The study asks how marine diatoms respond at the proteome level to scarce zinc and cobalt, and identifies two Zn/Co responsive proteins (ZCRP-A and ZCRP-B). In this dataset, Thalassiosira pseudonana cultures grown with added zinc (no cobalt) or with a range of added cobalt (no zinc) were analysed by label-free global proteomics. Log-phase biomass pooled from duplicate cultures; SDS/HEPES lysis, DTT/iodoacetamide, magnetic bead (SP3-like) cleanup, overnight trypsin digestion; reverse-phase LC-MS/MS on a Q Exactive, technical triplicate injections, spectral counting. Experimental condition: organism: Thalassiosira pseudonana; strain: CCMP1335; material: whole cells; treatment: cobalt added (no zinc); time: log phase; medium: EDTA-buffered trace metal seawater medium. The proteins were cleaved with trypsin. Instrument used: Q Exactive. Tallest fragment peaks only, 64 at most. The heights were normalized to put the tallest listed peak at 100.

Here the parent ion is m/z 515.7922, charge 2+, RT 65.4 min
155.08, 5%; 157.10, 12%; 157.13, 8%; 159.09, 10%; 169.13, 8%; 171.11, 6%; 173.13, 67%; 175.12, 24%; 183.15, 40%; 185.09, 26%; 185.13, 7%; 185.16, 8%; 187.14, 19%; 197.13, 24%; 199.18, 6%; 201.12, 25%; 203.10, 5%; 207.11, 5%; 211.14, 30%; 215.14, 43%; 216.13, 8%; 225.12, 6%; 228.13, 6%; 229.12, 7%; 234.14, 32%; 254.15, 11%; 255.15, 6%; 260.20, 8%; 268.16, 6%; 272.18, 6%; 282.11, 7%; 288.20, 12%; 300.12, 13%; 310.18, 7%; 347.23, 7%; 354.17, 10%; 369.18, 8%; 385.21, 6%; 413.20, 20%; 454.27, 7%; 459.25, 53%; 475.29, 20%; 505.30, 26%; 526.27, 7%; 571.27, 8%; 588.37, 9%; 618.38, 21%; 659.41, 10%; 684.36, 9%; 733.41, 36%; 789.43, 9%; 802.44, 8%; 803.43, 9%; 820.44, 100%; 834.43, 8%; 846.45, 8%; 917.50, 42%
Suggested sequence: LPSDLSALSK
Confidence: 99%
PTMs: none; Elemental formula: C45H79N11O16; Calculated mass: 1029.5706 Da; Share of listed intensity explained: 64%; Cleavages seen: 7 of 9; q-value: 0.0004; From protein: L domain-like protein (THAPSDRAFT_268761, B8C088); Measured neutral mass: 1029.570 Da
Ions assigned: 157.10 (PS-CO internal) | 157.13 (AL-CO internal) | 173.13 (LS-CO internal) | 183.15 (a2) | 185.09 (PS internal) | 185.13 (AL internal) | 201.12 (LS internal) | 211.14 (b2) | 216.13 (y2-H2O) | 229.12 (DL internal) | 234.14 (y2) | 282.11 (PSD-H2O internal) | 300.12 (PSD internal) | 347.23 (y3) | 413.20 (b4) | 459.25 (y9(2+)) | 505.30 (y5) | 571.27 (PSDLSA internal) | 618.38 (y6) | 684.36 (b7) | 733.41 (y7) | 802.44 (y8-H2O) | 820.44 (y8) | 917.50 (y9)